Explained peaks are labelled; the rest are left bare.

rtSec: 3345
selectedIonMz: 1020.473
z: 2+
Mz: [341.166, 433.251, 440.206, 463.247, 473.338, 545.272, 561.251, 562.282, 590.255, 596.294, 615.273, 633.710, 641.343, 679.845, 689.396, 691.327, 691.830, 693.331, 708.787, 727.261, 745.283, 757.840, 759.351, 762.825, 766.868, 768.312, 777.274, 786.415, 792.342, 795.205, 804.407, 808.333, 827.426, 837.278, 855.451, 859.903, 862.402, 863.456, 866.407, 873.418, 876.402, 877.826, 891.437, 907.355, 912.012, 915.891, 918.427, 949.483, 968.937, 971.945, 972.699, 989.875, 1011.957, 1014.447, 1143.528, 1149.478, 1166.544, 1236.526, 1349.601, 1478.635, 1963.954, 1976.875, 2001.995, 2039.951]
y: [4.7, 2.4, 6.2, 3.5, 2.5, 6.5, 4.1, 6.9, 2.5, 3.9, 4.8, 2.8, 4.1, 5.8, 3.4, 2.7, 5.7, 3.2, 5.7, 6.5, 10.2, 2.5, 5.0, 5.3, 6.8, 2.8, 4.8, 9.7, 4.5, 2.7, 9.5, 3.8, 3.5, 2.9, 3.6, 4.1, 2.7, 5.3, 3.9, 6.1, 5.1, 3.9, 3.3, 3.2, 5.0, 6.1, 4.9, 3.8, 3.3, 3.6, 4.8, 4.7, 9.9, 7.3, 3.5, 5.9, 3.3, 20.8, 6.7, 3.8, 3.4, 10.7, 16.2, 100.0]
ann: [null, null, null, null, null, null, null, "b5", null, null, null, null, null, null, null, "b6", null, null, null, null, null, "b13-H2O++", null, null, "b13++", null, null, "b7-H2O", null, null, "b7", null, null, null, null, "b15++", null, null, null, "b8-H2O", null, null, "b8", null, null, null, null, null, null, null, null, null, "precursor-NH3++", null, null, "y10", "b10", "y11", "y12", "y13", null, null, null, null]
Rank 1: VLYDAELSQM[Oxidation]QTHVSDTS
ID confidence: very likely, 85%
Modifications: oxidation on M10
Calculated monoisotopic mass: 2038.9154 Da
Share of listed intensity explained: 24%
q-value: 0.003
Protein match: Keratin, type II cytoskeletal 4 (KRT4, P19013)
Measured neutral mass: 2038.931 Da
Specificity: one end was not made by the enzyme
Order not fixed by the main ion series: V1-A5, Q9-M10, Q11-H13, V14-S15, D16-S18

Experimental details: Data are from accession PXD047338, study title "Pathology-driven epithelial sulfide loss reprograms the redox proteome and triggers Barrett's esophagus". Source species: Homo sapiens. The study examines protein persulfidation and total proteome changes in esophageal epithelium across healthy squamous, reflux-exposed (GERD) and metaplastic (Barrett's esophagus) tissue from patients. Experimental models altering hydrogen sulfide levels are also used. Experimental condition: material: esophageal biopsy. Enzymatic digestion was performed using trypsin. Instrument used: timsTOF Pro 2.